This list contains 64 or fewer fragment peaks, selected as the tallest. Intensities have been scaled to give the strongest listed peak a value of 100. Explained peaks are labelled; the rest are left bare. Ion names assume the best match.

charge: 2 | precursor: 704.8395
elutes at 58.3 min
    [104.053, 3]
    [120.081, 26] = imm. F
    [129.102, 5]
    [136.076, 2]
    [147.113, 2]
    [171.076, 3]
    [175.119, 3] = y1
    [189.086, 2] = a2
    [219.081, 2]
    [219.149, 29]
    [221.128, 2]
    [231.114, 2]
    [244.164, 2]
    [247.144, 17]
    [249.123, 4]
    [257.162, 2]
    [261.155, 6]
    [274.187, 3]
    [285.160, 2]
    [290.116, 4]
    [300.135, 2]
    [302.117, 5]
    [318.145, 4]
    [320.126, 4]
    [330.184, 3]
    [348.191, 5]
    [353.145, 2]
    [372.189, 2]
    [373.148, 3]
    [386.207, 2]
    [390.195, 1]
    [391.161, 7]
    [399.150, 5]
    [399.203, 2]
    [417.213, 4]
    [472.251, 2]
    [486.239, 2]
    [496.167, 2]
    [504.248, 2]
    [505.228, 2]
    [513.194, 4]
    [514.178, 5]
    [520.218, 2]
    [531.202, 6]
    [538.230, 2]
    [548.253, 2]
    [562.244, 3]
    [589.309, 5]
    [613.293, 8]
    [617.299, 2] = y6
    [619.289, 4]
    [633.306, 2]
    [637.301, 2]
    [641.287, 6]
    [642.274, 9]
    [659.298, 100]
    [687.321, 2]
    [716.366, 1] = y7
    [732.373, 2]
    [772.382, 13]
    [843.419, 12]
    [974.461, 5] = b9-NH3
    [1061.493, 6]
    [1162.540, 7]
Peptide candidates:
#1 DTDFTLVAQGADR - 65%
Neutral mass: 1407.664 Da

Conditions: Species sampled: Segatella baroniae B14. Conditions of this sample: strain: B14; material: cells; medium: M2-B. Proteolysis was carried out with trypsin. How were the spectra acquired? On Q Exactive HF, using HCD.